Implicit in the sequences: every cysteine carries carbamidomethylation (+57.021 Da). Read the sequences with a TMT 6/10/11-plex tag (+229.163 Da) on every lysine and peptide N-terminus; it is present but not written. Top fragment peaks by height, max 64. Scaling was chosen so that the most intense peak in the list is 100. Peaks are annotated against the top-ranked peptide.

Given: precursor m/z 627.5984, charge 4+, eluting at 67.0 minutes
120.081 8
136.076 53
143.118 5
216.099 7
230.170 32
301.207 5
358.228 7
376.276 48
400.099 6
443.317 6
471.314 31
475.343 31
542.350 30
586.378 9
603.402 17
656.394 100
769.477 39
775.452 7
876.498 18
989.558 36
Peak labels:
376.276,y1 +K
475.343,y2 +V
603.402,y3 +Q
775.452,y5 +GD
876.498,y6 +T
301.207,b1 +A
358.228,b2 +G
471.314,b3 +I
542.350,b4 +A
656.394,b5 +N
769.477,b6 +L
989.558,b8 +YG
586.378,y3-NH3
443.317,a3
216.099,int(TN)
136.076,imm Y
230.170,tag ion
Best candidate: AGIANLYGIAGSTNVTGDQVK [0.99]
Mods: only the fixed ones
Molecular formula: C104[13C]8H185N27[15N]2O35
Theoretical neutral mass: 2506.3797 Da
Mass error: -6.1 ppm
Intensity explained: 96%
Bond coverage: 12 of 20
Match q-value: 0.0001
Source protein: Fructose-1,6-bisphosphatase 1 (fbp1b, Q7T337)
Observed mass: 2506.364 Da

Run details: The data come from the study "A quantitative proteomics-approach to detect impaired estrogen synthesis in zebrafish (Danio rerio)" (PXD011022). The sample was sourced from Danio rerio. Sample details: material: liver; time: 21 days exposure. The peptides come from proteins digested with trypsin. The data come from Q Exactive.